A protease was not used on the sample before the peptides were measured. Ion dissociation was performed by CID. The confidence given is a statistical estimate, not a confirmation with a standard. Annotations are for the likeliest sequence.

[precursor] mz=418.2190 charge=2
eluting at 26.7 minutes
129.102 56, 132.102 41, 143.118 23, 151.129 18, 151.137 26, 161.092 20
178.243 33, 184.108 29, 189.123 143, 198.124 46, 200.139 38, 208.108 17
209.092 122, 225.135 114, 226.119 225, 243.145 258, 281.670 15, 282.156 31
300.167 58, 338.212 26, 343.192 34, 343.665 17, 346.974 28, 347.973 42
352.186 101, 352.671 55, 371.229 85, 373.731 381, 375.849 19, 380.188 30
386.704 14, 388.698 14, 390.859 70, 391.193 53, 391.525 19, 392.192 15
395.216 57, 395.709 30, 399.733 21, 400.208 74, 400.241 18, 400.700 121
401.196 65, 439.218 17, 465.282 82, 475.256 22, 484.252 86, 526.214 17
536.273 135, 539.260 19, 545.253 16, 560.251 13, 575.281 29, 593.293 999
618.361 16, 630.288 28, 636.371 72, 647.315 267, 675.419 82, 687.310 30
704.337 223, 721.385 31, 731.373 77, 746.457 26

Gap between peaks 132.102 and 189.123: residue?
The gap comes to 57.021. The residue that fits is glycine (G), residue mass 57.021.

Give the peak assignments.
y1 at 132.102 | y2 at 189.123 | b2-H2O at 225.135 | b2-NH3 at 226.119 | b2 at 243.145 | b3-H2O at 282.156 | b3 at 300.167 | b7-H2O 2+ at 343.665 | y3 at 352.186 | b7 2+ at 352.671 | y4 at 439.218 | b5 at 484.252 | y5 at 536.273 | y6-H2O at 575.281 | y6 at 593.293 | b6-NH3 at 630.288 | b6 at 647.315 | b7-NH3 at 687.310 | b7 at 704.337 | y7 at 721.385

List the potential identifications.
NKGPSYGL, probability 0.99

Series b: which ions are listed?
b2, b3, b5, b6 and b7.